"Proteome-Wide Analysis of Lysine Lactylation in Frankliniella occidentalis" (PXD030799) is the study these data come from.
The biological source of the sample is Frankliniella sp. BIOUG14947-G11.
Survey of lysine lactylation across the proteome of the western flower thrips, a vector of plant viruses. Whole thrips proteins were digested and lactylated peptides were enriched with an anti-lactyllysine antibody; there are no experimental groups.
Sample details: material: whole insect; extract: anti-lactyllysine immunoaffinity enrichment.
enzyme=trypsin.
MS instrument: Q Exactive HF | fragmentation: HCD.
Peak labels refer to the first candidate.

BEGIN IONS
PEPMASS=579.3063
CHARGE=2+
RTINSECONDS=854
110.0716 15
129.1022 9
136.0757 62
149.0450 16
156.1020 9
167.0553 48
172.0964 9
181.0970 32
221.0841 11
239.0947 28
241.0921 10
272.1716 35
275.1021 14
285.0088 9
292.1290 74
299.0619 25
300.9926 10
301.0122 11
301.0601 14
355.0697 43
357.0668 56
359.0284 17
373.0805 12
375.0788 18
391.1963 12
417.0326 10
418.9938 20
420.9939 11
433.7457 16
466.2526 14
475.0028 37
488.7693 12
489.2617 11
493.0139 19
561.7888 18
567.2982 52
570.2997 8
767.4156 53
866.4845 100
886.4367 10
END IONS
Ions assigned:
110.0716 imm(H)
136.0757 imm(Y)
272.1716 y2+
275.1021 b2-NH3+
292.1290 b2+
391.1963 b3+
433.7457 y7++
466.2526 y4+
488.7693 y8-H2O++
489.2617 y8-NH3++
567.2982 y5+
570.2997 precursor-H2O++
767.4156 y6+
866.4845 y7+
886.4367 b7+
Best candidate: YQVK[Lactyl]TGHPR
Posterior probability: 0.90
Modifications: lactylation on K4; Matched intensity: 49%; Backbone bonds with an ion: 5 of 8; Neutral mass: 1156.598 Da